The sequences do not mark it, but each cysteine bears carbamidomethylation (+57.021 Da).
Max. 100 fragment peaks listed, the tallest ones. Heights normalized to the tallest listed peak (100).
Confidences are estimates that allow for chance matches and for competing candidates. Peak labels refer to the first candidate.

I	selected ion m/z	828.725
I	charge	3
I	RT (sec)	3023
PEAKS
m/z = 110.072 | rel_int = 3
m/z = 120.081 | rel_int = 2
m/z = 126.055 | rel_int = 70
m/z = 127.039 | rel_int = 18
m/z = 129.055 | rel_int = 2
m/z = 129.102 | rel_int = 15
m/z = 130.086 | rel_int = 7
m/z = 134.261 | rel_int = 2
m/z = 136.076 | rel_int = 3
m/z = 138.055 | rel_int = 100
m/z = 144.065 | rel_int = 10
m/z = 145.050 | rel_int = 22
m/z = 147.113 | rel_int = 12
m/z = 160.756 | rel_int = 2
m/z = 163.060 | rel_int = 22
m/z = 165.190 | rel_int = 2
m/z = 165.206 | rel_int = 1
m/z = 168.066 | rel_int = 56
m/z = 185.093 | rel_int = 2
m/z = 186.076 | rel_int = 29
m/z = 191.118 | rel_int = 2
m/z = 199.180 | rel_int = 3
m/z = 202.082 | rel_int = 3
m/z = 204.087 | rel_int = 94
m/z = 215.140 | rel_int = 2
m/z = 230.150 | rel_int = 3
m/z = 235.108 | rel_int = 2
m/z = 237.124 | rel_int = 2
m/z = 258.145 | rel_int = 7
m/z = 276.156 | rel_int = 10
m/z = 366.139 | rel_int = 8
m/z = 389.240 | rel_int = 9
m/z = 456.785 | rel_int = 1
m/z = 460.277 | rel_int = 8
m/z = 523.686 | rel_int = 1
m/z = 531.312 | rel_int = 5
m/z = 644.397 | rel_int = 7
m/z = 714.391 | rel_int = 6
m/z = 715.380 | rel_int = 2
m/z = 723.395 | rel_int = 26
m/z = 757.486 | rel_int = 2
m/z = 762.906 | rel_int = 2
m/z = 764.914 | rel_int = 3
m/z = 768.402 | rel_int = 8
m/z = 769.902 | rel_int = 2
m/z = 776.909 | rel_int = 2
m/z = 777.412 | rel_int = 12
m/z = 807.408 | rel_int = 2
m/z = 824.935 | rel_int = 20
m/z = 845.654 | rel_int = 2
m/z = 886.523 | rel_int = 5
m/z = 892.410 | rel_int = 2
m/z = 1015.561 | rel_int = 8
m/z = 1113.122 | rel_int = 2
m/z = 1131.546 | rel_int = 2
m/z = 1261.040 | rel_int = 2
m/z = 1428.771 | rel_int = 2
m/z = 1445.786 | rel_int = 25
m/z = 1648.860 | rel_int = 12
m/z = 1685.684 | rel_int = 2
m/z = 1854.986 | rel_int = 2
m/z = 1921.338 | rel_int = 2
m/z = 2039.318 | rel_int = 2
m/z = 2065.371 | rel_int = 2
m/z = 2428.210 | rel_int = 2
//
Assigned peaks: y1 +K (147.113); y2 +E (276.156); y3 +L (389.240); y4 +A (460.277); y5 +A (531.312); y6 +L (644.397); y7 +I (757.486); y8 +E (886.523); y9 +E (1015.561); b2 +NS (202.082); y1-H2O (129.102); y1-NH3 (130.086); y2-H2O (258.145); HexNAc fragment oxonium (138.055); HexNAc fragment oxonium (144.065); HexNAc-2H2O oxonium (168.066); HexNAc-H2O oxonium (186.076); HexNAc oxonium (204.087); HexHexNAc oxonium (366.139); Y0++ (723.395); Y1++ (824.935); Y0 (1445.786); Y1 (1648.860); int(TK) (230.150)
Proposed sequence: NSTKEEILAALEK with an N-glycan of about 1038 Da, composition not settled (confidence 90%)
Observed mass: 2483.153 Da

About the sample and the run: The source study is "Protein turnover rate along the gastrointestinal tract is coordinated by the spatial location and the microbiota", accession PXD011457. Organism: Mus musculus. The sample: fraction: SAX fraction pH 3. The protease used was trypsin. Fragmented using HCD.